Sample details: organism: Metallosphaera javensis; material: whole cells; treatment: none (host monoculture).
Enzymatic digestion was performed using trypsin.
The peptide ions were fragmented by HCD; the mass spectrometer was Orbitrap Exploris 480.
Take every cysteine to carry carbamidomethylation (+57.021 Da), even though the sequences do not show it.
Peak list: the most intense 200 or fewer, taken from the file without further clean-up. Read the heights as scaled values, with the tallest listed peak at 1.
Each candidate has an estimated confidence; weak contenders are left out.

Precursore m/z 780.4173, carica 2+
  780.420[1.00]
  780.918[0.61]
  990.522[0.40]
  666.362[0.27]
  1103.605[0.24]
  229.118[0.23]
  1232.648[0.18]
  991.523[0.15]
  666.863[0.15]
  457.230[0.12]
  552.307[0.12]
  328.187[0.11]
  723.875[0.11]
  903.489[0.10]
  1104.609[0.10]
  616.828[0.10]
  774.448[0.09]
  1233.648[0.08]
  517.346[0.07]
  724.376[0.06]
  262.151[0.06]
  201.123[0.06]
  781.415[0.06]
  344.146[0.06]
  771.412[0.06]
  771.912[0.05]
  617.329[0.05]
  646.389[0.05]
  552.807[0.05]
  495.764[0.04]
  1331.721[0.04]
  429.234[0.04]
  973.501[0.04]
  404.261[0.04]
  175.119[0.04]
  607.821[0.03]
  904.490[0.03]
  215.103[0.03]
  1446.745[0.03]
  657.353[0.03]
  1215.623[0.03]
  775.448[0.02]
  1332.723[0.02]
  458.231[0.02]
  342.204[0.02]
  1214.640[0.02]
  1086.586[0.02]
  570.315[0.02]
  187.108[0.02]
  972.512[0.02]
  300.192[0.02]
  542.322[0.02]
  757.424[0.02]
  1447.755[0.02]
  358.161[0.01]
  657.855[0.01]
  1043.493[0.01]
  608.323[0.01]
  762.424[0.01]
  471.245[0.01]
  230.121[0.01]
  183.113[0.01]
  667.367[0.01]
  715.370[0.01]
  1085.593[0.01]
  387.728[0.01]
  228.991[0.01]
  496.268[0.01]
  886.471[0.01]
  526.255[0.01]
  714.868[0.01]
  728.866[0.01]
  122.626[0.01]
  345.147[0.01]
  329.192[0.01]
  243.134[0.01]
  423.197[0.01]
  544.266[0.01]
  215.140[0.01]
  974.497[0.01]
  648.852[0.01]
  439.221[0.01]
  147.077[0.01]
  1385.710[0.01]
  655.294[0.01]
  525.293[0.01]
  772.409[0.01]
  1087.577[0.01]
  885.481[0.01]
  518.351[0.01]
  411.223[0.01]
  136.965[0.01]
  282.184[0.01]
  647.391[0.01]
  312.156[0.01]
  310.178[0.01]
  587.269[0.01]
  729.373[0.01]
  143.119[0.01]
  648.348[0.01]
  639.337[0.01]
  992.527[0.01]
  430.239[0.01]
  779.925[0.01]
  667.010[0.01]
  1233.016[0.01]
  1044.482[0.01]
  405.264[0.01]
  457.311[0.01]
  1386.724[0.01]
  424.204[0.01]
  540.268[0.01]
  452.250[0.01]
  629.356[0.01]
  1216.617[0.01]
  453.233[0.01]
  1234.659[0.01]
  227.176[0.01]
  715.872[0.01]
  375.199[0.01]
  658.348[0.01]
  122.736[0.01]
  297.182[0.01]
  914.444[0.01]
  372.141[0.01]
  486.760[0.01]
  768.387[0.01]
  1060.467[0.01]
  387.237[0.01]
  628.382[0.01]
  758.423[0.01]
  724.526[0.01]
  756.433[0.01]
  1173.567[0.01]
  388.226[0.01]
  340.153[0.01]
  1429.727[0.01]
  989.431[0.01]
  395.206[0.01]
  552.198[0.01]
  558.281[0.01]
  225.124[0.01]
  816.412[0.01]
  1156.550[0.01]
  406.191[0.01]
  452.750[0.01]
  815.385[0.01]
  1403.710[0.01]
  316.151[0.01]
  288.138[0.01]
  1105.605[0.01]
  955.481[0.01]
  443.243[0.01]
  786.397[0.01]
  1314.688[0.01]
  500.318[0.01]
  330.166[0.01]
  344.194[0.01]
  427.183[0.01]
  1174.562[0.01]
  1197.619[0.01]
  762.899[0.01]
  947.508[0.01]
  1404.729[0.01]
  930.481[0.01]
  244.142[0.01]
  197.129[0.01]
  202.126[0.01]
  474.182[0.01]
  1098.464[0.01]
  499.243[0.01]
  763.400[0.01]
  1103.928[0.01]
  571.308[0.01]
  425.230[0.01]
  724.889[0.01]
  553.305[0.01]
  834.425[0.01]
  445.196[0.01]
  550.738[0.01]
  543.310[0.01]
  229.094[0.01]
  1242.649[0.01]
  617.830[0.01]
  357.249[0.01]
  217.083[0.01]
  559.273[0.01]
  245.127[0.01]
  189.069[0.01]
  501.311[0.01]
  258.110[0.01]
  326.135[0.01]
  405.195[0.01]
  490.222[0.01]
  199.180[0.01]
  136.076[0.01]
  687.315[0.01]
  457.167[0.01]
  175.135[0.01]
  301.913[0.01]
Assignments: none
Sequence: unidentified